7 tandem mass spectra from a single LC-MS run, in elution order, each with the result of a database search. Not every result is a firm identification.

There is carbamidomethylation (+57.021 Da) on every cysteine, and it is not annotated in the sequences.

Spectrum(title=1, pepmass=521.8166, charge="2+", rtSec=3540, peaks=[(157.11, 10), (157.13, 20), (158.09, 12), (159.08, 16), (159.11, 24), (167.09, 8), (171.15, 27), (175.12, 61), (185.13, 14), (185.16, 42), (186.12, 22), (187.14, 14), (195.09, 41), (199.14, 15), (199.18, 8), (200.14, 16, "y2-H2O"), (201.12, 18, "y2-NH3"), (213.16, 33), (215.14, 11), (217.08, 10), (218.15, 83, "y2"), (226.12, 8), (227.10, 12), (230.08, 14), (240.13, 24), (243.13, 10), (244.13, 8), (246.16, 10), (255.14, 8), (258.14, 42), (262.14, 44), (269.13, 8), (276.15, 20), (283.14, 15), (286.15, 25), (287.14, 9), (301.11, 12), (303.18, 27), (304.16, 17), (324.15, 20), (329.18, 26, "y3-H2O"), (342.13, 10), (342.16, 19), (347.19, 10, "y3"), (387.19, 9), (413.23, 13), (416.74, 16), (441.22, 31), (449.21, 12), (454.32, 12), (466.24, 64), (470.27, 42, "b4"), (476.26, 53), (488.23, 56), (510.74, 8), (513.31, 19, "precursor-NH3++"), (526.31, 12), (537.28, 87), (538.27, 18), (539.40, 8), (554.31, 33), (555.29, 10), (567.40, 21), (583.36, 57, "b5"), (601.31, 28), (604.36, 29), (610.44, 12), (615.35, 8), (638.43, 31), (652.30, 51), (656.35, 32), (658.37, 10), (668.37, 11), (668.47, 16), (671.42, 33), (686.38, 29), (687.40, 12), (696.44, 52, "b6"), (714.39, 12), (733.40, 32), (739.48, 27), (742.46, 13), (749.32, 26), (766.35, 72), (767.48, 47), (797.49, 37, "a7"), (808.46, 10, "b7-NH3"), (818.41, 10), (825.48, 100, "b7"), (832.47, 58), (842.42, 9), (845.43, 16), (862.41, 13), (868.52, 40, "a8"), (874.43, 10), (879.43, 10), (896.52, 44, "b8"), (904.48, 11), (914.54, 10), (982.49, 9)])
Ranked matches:
1. RAIEILEAK (toss-up)
2. REIALLEAK (long shot)
The fragments do not clearly separate these candidates.
Likely interfering peptide: HGFVLPEDK [z=2] - b2 195.09, y2 262.14, b4 441.22, y4 488.23, b5 554.31, y8 904.48

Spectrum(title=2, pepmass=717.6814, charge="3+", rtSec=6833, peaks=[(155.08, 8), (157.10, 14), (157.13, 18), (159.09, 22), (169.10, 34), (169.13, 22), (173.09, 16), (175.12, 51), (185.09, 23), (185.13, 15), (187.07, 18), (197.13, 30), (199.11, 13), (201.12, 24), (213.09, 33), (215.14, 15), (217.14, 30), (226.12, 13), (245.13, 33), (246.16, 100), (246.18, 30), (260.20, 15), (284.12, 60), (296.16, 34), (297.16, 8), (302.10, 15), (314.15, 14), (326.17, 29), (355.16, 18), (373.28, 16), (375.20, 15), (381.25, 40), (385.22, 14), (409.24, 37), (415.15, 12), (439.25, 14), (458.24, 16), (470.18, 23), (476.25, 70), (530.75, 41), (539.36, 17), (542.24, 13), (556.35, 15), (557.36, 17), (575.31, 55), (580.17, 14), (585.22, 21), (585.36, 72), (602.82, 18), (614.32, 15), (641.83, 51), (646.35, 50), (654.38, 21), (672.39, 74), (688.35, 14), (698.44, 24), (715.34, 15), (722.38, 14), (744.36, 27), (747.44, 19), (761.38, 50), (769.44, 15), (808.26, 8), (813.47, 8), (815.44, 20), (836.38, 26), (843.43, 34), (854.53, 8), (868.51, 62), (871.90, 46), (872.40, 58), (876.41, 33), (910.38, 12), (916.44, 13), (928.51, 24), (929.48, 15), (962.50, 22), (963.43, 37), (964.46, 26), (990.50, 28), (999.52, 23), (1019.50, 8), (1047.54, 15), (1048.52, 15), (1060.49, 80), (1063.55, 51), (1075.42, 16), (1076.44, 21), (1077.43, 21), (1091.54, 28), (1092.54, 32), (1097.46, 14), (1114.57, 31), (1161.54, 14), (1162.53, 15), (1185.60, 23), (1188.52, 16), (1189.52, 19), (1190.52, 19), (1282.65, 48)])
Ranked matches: unassigned
Some peaks fit a peptide that may have been co-isolated: KTITIDPVPADADDLPDLLK [z=3] - y2 260.20, y3 373.28, b5 557.36, y5 585.36, b6 672.39, y6 698.44, b7 769.44, y7 813.47, b8 868.51, y11 1185.60, y12 1282.65

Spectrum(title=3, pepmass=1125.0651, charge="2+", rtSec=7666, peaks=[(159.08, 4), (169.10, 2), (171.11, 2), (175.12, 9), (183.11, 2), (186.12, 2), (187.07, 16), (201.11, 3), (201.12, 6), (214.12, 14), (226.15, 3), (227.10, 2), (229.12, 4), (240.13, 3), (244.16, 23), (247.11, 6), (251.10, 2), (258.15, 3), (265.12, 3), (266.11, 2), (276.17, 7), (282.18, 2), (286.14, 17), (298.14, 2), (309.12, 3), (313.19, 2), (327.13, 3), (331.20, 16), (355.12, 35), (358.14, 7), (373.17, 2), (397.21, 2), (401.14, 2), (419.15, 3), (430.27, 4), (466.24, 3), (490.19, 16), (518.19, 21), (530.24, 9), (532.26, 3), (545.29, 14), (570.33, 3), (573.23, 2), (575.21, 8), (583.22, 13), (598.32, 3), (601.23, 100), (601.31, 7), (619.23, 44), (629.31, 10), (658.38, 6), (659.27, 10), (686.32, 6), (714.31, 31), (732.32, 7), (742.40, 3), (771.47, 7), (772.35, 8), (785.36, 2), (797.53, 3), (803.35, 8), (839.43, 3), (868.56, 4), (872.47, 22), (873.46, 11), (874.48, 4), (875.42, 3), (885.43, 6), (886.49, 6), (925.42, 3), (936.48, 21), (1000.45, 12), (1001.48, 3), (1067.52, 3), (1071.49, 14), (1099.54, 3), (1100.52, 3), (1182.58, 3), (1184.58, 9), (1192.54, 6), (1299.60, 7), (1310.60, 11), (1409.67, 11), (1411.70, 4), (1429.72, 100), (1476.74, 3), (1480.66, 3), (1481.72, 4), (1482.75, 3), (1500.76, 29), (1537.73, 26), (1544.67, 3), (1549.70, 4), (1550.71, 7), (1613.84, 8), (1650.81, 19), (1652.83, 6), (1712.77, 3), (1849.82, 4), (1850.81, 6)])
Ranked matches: no reliable match

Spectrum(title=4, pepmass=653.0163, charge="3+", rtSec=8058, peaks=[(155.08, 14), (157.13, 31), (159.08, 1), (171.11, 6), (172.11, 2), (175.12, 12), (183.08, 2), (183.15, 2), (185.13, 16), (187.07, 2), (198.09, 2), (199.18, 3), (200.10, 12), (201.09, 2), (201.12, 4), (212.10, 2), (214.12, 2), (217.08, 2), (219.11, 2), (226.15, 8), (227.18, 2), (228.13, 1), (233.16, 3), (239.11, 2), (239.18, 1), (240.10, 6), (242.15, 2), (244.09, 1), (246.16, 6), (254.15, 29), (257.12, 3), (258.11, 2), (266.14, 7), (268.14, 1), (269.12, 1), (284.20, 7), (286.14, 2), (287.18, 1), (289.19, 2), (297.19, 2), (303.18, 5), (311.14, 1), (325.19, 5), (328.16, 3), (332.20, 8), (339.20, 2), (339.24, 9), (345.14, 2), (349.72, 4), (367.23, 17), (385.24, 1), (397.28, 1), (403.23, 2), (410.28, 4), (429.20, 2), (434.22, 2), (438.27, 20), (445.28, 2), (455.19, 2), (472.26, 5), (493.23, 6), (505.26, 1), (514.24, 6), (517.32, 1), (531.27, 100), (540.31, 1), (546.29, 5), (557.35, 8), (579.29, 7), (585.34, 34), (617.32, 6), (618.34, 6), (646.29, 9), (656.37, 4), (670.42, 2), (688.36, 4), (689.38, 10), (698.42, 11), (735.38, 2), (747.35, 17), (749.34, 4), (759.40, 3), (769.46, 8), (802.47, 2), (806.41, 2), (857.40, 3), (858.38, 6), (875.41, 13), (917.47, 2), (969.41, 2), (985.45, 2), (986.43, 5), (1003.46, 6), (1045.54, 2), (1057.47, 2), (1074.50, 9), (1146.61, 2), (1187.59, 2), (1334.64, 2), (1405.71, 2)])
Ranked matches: unassigned
Some peaks fit a peptide that may have been co-isolated: ALPGVIAFIAQQTDPMQR [z=3] - y1 175.12, b2 185.13, y2 303.18, b4 339.20, y3 434.22, b5 438.27, y4 531.27, y6 747.35, b8 769.46, y7 875.41, y8 1003.46, y9 1074.50, y10 1187.59, y11 1334.64

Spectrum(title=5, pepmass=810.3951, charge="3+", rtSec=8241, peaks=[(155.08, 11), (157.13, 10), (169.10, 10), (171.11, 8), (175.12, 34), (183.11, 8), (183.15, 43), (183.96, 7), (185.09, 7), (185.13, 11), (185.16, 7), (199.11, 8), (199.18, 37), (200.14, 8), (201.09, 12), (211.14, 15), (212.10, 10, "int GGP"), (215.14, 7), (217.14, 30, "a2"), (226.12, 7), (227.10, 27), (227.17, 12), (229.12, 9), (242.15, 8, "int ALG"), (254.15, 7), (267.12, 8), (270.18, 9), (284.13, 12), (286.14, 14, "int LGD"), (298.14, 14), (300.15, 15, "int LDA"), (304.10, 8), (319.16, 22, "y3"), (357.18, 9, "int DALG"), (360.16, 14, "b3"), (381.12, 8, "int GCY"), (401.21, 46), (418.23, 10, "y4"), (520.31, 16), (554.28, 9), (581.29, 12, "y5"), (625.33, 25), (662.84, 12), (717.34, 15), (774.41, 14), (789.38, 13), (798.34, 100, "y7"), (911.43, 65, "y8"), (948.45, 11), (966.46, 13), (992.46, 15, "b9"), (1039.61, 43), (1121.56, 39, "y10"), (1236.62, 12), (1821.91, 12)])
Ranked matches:
1. MLDALGDLYMAGGPILGCYVGDK (very likely)
Elemental formula: C107H169N25O33S3; Theoretical neutral mass: 2428.1477 Da; Precursor mass error: +6.5 ppm; Taxon: Ruegeria pomeroyi; Residues the ladder does not order: M1-D3, A4-Y9, M10-G13, P14-I15, G17-C18, G21-K23

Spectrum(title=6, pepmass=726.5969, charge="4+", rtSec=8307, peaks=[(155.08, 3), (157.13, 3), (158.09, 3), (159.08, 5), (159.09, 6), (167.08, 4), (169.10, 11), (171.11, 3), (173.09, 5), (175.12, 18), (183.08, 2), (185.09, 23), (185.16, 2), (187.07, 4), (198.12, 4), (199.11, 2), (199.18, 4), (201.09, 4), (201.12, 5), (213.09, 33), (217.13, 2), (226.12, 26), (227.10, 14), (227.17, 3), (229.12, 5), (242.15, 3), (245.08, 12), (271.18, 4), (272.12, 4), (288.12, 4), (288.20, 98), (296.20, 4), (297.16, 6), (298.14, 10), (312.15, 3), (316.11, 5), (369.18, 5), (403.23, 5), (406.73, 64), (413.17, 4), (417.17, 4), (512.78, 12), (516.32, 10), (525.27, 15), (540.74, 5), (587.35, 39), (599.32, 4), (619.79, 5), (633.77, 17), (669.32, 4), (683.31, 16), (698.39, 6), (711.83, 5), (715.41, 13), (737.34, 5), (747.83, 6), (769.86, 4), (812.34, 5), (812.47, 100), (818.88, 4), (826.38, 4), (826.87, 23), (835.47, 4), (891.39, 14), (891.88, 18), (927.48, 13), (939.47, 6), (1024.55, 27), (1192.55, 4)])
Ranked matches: no peptide assigned

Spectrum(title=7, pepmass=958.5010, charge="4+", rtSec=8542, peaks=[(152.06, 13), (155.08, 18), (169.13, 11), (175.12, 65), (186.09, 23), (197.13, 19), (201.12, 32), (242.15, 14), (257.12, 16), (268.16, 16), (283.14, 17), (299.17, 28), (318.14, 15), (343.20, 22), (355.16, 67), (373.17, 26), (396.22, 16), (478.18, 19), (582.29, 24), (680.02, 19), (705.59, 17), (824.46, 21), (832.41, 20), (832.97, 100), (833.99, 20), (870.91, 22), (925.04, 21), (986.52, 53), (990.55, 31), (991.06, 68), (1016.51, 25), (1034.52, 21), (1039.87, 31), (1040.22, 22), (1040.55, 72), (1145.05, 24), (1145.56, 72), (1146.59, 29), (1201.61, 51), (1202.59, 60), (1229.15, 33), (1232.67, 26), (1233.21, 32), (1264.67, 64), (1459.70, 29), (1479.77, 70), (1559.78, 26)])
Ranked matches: not identified

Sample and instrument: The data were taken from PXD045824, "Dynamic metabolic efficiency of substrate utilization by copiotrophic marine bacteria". Organisms in this study: Alteromonas macleodii and Ruegeria pomeroyi DSS-3. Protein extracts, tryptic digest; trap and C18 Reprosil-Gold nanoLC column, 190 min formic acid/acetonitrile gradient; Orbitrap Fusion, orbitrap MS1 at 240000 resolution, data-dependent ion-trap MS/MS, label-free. Conditions of this sample: strain: DSS-3; material: cells; medium: acetate. Digestion of the proteins employed trypsin. The spectra were recorded on Orbitrap Fusion.